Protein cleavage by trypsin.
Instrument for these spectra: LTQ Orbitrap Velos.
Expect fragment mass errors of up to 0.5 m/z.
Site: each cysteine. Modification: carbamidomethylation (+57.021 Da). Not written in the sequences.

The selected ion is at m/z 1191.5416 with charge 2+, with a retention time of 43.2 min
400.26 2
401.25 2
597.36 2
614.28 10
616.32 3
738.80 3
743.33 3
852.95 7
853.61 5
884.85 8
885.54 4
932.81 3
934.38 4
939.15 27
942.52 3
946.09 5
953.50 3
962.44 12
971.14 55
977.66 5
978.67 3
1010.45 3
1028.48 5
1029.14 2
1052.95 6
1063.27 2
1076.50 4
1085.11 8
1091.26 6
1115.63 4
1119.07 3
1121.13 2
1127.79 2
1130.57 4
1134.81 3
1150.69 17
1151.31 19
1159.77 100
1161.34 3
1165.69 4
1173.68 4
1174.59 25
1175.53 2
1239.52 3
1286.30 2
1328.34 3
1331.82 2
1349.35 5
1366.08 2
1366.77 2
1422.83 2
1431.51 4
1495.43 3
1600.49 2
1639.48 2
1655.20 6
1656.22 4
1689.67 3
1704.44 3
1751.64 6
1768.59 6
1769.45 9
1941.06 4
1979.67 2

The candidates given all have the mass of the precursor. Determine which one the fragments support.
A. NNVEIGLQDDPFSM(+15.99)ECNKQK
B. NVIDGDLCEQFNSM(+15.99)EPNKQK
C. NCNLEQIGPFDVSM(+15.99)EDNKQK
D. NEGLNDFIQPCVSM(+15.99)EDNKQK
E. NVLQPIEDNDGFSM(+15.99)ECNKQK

Answer: B

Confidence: confident
Fragment ions:
y5 or b6	614.28
y6	743.33
y14++	884.85
y15++	942.52
y16++	971.14
y17++	1028.48
y18++	1085.11
y9	1091.26
b14	1639.48
b17	1979.67